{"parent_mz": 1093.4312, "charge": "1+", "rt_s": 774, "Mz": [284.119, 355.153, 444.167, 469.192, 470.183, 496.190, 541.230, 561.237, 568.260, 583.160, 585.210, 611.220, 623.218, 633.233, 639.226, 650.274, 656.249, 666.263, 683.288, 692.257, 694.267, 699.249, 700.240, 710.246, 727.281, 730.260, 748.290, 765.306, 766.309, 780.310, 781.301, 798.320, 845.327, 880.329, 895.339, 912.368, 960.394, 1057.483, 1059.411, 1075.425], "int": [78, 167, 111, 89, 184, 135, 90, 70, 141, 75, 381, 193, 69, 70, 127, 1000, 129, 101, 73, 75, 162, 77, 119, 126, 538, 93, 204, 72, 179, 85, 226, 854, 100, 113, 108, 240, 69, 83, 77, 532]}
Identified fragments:
- 650.274: y6
- 765.306: y7 +D
- 880.329: y8 +D
- 444.167: b4
- 541.230: b5 +P
- 656.249: b6 +D
- 727.281: b7 +A
- 798.320: b8 +A
- 912.368: b9 +N
- 748.290: y7-NH3
- 639.226: b6-NH3
- 710.246: b7-NH3
- 780.310: b8-H2O
- 781.301: b8-NH3
- 895.339: b9-NH3
- 1075.425: precursor-H2O
- 284.119: internal-PDA
Proposed peptide: NVDDPDAANY, 99%
Mods: none
Monoisotopic mass: 1092.4360 Da
Precursor mass error: -11.0 ppm
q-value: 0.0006
From protein: Inorganic pyrophosphatase (PPA1, Q15181)
Order not fixed by the main ion series: N1-V2

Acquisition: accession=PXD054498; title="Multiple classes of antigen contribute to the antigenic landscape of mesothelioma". Species: Homo sapiens. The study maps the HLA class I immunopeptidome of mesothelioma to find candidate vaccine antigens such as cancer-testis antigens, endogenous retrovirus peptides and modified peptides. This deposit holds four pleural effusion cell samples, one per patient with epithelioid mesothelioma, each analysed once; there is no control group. Recorded for this sample: material: pleural effusion cells; clinical group: epithelioid malignant pleural mesothelioma; extract: HLA class I peptides (W6/32 immunoprecipitation). The spectra come from peptides that were not subjected to protease digestion. The data come from Bruker Daltonics timsTOF series.